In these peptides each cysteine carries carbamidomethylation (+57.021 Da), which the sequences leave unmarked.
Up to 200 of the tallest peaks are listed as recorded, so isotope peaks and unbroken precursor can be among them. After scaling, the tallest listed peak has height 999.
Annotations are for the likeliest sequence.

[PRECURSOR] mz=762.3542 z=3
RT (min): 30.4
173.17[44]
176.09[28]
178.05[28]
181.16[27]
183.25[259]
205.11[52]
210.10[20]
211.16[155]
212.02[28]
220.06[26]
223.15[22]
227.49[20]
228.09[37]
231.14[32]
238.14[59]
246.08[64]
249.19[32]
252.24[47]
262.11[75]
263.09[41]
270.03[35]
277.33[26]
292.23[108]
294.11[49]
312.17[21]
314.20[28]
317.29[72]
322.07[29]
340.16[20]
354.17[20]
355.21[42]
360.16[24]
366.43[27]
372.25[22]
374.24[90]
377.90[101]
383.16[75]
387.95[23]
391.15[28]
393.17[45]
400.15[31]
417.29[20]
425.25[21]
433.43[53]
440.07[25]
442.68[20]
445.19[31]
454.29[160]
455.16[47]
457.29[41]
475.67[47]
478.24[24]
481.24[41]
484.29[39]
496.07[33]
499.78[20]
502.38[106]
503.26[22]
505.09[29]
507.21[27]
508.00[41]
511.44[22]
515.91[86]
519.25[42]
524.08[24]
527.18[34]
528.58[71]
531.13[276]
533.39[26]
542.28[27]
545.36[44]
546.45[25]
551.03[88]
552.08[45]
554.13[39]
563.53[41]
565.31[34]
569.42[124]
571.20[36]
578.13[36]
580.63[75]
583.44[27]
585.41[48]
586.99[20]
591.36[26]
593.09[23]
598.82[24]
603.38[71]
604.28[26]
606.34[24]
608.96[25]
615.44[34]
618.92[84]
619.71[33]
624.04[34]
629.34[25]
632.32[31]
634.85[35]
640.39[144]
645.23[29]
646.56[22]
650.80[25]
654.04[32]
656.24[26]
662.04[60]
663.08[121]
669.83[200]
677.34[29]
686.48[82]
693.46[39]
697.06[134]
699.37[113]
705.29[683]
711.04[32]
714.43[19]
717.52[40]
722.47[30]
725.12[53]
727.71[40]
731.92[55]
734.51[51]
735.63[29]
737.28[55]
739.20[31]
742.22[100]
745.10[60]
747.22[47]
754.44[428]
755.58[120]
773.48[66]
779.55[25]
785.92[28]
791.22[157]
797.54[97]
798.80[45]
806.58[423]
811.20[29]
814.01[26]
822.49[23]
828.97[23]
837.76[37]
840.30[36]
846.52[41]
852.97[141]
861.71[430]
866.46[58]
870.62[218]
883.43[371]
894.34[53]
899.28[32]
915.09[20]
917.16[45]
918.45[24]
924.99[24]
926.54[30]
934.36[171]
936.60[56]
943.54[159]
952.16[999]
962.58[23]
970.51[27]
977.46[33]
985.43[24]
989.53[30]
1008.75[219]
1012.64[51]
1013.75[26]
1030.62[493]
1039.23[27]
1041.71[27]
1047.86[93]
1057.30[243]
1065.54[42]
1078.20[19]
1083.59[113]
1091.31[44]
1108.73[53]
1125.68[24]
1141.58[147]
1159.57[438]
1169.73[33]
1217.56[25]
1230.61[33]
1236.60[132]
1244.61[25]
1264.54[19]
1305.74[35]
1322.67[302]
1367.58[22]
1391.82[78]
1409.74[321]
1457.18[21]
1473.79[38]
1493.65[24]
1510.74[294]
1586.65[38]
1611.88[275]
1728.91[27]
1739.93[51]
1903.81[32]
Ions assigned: 173.17 -> b2, 252.24 -> b3-H2O, 317.29 -> y3, 377.90 -> y7^2, 454.29 -> y4, 455.16 -> y4+i, 515.91 -> y9^2, 569.42 -> y5, 640.39 -> y6, 705.29 -> y12^2 or y18^3, 754.44 -> y7, 755.58 -> y7+i, 797.54 -> y14-H2O^2, 806.58 -> y14^2, 866.46 -> y8-NH3, 870.62 -> y15^2, 883.43 -> y8, 952.16 -> y16^2, 1008.75 -> y17^2, 1030.62 -> y9, 1057.30 -> y18^2, 1141.58 -> y10-H2O, 1159.57 -> y10, 1322.67 -> y11, 1409.74 -> y12, 1510.74 -> y13, 1611.88 -> y14, 1739.93 -> y15
Best hit: ATPIYQTTSYEFENADHAAR
How sure: 99%
Modified residues: none
Matched intensity: 45%
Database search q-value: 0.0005
Neutral mass: 2284.041 Da
Order not fixed by the main ion series: A1-T2, A18-R20

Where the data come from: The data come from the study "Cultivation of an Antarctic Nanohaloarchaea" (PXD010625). Sample details: run type: fraction series; organism: Candidatus Nanohaloarchaeum antarcticus with Halorubrum lacusprofundi (enrichment co-culture); material: cells (whole cell protein extract); extract: SDS-PAGE gel slice, in-gel trypsin digest; fraction: gel slice 175-315 kDa. The protease used was trypsin. Acquired on Orbitrap Fusion Lumos. Fragment m/z values are accurate only to about 0.5.